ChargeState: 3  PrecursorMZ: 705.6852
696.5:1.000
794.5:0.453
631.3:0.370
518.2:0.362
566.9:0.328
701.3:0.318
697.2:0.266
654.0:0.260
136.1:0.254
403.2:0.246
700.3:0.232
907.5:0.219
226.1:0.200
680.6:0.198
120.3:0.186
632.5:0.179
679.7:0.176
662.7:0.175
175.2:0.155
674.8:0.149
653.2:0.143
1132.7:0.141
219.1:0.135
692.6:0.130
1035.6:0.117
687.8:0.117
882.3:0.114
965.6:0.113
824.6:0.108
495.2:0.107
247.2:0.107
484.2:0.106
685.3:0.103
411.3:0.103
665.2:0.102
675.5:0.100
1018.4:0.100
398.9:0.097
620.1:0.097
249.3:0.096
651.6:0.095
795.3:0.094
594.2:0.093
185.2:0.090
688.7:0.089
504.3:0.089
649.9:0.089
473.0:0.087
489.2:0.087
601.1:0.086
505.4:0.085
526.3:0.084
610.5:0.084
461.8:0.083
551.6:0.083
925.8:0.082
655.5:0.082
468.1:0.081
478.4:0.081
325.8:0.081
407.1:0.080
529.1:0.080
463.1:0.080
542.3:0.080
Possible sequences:
1. VFTTFGNDTPQLYLDIDR (prob. 99%)
Theoretical neutral mass: 2114.0320 Da; Precursor error: +0.8 ppm; Explained intensity: 35%; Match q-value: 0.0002; Neutral mass: 2114.034 Da
Annotated peaks:
696.5:1.000 = ?
794.5:0.453 = y6
631.3:0.370 = y5
518.2:0.362 = y4
566.9:0.328 = y9++
701.3:0.318 = ?
697.2:0.266 = ?
654.0:0.260 = ?
136.1:0.254 = immonium Y
403.2:0.246 = y3
700.3:0.232 = ?
907.5:0.219 = y7
226.1:0.200 = ?
680.6:0.198 = ?
120.3:0.186 = ?
632.5:0.179 = y5 iso1
679.7:0.176 = ?
662.7:0.175 = ?
175.2:0.155 = y1
674.8:0.149 = y11++
653.2:0.143 = b6
1132.7:0.141 = y9
219.1:0.135 = a2
692.6:0.130 = ?
1035.6:0.117 = y8
687.8:0.117 = ?
882.3:0.114 = b8
965.6:0.113 = ?
824.6:0.108 = ?
495.2:0.107 = ?
247.2:0.107 = b2
484.2:0.106 = ?
685.3:0.103 = ?
411.3:0.103 = ?
665.2:0.102 = ?
675.5:0.100 = ?
1018.4:0.100 = ?
398.9:0.097 = ?
620.1:0.097 = ?
249.3:0.096 = ?
651.6:0.095 = ?
795.3:0.094 = ?
594.2:0.093 = ?
185.2:0.090 = ?
688.7:0.089 = ?
504.3:0.089 = ?
649.9:0.089 = ?
473.0:0.087 = ?
489.2:0.087 = ?
601.1:0.086 = ?
505.4:0.085 = ?
526.3:0.084 = ?
610.5:0.084 = ?
461.8:0.083 = ?
551.6:0.083 = ?
925.8:0.082 = ?
655.5:0.082 = ?
468.1:0.081 = ?
478.4:0.081 = ?
325.8:0.081 = ?
407.1:0.080 = ?
529.1:0.080 = ?
463.1:0.080 = ?
542.3:0.080 = ?

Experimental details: Sampled organism(s): Methylorubrum extorquens PA1. Experimental condition: strain: PA1; material: bacterial cells; setting: in planta (Arabidopsis thaliana phyllosphere). Proteolysis was carried out with trypsin. Instrument and fragmentation method: Orbitrap Fusion, HCD. MS2 resolution: low (0.5 m/z tolerance).